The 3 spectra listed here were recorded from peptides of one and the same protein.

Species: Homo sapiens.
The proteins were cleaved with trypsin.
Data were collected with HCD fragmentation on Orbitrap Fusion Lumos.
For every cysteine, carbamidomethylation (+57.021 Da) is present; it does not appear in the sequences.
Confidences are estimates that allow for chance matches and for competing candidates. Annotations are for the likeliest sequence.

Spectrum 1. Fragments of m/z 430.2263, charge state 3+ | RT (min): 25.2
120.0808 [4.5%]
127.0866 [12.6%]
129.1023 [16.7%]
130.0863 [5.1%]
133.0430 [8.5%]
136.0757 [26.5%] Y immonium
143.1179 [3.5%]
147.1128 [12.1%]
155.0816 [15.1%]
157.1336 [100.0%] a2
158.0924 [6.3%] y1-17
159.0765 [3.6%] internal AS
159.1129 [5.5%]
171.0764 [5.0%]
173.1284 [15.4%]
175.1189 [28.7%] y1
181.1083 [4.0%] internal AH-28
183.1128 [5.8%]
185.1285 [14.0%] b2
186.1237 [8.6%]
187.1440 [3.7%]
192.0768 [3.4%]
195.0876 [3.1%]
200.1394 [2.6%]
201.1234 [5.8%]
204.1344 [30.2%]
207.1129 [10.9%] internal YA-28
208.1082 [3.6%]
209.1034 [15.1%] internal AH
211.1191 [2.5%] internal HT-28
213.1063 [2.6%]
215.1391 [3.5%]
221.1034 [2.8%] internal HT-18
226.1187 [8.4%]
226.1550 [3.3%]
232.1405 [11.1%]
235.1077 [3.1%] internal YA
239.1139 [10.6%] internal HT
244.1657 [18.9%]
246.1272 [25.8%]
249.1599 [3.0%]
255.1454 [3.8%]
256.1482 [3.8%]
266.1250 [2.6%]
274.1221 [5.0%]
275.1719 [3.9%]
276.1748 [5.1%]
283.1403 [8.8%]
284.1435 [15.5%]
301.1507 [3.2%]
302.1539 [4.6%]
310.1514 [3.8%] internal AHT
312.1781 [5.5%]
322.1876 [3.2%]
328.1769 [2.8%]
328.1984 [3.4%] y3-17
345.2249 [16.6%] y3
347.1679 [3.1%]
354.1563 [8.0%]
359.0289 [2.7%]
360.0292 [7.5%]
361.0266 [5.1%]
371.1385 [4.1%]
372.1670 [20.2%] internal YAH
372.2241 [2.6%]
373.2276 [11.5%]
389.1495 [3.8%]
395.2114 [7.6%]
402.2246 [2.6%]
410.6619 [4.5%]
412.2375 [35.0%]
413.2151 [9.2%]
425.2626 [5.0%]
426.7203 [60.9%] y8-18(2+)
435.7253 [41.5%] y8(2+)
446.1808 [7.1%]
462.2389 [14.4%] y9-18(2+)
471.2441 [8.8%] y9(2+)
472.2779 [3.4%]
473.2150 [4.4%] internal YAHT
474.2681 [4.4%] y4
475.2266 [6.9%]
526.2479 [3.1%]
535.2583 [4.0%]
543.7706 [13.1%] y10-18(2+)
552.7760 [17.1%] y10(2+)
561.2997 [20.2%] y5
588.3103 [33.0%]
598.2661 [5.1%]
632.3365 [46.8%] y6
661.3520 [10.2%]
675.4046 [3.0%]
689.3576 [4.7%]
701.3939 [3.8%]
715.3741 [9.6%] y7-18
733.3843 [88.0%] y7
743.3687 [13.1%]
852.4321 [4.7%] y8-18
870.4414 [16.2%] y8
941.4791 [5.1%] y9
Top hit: AIYAHTASEGLR, 99%

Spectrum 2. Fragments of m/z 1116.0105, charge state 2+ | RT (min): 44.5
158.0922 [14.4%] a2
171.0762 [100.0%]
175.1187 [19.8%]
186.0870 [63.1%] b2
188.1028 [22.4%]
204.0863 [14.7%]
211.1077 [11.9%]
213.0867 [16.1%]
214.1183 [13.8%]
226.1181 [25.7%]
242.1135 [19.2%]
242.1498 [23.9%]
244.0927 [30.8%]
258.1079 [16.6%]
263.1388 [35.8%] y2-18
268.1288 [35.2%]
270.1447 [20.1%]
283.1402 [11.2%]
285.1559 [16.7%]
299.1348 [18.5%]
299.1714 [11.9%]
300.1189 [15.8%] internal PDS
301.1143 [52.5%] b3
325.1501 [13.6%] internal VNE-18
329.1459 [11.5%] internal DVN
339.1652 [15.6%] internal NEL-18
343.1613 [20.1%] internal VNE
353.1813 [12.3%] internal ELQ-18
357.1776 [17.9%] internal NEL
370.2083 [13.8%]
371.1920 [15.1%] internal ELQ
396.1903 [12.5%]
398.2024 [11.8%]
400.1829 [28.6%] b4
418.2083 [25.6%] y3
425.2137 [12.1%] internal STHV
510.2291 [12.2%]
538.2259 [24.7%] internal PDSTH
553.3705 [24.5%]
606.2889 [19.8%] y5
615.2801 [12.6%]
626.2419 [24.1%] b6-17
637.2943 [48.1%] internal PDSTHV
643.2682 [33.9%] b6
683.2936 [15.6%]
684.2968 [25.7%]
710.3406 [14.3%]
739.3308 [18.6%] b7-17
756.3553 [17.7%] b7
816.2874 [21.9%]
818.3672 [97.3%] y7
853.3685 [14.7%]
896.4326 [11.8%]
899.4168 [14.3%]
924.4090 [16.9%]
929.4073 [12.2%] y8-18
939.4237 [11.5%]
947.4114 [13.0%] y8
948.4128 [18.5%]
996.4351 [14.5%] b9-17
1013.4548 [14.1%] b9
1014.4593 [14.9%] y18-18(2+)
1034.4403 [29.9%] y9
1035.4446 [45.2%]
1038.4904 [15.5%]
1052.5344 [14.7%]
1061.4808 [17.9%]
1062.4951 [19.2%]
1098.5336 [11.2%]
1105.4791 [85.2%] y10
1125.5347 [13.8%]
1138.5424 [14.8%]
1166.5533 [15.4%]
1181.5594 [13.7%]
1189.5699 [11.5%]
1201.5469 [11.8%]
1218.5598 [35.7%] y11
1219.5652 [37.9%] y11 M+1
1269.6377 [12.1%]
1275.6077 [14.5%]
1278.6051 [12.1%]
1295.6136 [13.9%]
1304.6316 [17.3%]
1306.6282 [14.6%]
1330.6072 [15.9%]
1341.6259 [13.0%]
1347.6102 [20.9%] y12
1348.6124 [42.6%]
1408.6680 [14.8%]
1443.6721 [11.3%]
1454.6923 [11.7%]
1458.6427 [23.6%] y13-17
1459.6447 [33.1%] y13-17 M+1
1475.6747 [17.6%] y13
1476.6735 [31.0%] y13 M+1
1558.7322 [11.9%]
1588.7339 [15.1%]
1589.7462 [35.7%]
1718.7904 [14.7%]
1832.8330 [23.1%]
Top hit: NADVNELQEIASEPDSTHVY, 99%

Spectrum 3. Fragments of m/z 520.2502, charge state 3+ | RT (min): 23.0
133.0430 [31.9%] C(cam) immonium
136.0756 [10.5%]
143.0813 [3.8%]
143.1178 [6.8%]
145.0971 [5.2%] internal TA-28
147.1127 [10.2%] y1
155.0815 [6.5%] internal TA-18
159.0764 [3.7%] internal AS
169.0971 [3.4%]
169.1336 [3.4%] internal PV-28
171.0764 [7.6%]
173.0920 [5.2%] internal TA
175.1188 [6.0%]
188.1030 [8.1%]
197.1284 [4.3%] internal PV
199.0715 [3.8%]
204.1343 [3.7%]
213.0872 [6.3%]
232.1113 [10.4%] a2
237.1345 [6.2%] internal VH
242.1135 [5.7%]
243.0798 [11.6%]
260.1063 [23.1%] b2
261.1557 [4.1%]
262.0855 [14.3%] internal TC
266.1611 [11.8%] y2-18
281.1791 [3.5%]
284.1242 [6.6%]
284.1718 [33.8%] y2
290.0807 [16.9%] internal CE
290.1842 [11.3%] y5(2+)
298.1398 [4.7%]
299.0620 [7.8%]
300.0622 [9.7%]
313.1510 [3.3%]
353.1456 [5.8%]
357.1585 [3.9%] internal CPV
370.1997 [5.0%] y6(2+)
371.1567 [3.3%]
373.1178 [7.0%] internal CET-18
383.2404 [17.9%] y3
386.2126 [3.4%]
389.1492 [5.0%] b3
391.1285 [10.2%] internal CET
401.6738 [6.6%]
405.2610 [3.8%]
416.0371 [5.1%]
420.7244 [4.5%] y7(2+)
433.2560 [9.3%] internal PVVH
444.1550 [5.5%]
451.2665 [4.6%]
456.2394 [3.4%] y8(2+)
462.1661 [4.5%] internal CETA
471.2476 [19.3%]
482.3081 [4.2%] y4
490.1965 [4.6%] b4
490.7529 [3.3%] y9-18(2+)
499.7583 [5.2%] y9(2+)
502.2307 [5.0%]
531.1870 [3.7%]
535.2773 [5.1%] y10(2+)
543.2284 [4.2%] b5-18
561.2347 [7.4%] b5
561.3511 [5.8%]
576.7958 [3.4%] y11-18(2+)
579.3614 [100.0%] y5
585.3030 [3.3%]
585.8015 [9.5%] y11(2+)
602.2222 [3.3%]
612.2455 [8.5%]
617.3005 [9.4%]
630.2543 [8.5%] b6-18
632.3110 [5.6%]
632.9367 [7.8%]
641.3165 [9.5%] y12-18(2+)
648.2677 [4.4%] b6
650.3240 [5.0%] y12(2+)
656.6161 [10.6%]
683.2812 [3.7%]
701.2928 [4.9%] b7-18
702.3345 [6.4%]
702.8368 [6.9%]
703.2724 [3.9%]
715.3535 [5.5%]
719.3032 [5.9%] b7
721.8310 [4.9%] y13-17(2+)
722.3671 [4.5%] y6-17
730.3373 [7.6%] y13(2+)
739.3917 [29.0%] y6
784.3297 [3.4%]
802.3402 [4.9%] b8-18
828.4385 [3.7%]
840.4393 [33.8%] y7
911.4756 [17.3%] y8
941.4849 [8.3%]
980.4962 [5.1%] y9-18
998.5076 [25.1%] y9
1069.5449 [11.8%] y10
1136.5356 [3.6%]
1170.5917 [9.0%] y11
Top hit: VCETASATCPVVHK, 99%

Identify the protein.
Collagen alpha-1(XIV) chain (COL14A1, Q05707).